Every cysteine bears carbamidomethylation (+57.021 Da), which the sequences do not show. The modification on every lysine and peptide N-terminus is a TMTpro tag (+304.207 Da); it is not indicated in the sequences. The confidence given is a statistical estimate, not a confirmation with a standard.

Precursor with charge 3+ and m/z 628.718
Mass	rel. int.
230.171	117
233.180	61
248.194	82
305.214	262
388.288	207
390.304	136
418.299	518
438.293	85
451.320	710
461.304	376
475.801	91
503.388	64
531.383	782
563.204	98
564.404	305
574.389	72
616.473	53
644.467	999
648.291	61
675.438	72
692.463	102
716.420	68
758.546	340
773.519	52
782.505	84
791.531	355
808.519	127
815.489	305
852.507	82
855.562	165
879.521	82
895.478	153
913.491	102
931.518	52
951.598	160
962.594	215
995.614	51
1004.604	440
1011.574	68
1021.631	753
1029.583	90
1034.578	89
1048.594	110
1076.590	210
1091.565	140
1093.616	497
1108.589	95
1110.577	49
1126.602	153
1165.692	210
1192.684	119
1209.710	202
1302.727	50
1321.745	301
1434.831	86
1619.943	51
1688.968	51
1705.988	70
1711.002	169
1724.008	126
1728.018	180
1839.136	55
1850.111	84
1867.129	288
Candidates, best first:
#1 LILPNVDVQLK + an aluminium ion in place of three protons (+23.958 Da) (site open) (prob. 0.90)
Protein match: Isocitrate dehydrogenase [NADP] (IDH2, A0A9F2R1W4)
Observed mass: 1883.132 Da
Peak labels:
451.32,y1
564.40,y2
692.46,y3
791.53,y4
1029.58,y6
418.30,b1
531.38,b2
644.47,b3
855.56,b5
1093.62,b7
1192.68,b8
675.44,y3-NH3
773.52,y4-H2O
913.49,y5-NH3
1011.57,y6-H2O
1126.60,y7-NH3
1076.59,b7-NH3
1302.73,b9-H2O
390.30,a1
503.39,a2
616.47,a3
305.21,intact tag

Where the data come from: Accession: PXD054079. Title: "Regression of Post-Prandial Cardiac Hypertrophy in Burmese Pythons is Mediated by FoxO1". The sample was prepared from Python bivittatus. Sample details: material: heart ventricle tissue; mixed: pooled feeding timepoints (TMT multiplex). Proteins were subjected to digestion with trypsin. Spectra from Q Exactive HF-X. The peak lists were processed by MaxQuant, which moves fragments of known charge to their 1+ m/z.